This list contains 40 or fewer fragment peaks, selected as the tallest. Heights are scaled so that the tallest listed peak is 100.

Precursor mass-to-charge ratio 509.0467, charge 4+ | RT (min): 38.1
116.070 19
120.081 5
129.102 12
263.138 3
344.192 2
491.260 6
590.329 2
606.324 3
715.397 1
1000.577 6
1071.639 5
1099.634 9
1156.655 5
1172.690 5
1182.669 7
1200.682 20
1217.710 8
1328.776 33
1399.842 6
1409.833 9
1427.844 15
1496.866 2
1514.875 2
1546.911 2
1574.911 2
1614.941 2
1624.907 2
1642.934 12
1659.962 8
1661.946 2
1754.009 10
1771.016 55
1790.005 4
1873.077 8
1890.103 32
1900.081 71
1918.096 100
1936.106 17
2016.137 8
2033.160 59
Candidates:
  GPRTFRAITVTKVSQKFP: 99%
Mods: none; Chemical formula: C93H153N27O24; Precursor mass error: -0.2 ppm; Protein's organism: Bos taurus; Neutral mass: 2032.158 Da; Residues the ladder does not order: G1-R6, A7-V10
Ion assignments: 116.070 [y_1] | 263.138 [y_2] | 606.324 [y_5] | 715.397 [b_6] | 1099.634 [b_10] | 1200.682 [b_11] | 1328.776 [b_12] | 1427.844 [b_13] | 1514.875 [b_14] | 1642.934 [b_15] | 1771.016 [b_16] | 1918.096 [b_17] | 344.192 [y_6-H2O 2+] | 1182.669 [b_11-H2O] | 1409.833 [b_13-H2O] | 1496.866 [b_14-H2O] | 1754.009 [b_16-NH3] | 1900.081 [b_17-H2O] | 1071.639 [a_10] | 1172.690 [a_11] | 1399.842 [a_13] | 1614.941 [a_15] | 1890.103 [a_17] | 2033.160 [precursor] | 491.260 [SQKF internal] | 120.081 [imm(F)]

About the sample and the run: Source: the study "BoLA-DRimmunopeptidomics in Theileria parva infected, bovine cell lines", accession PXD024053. Sample origin: Bos taurus. Enzyme field: none; sample not digested.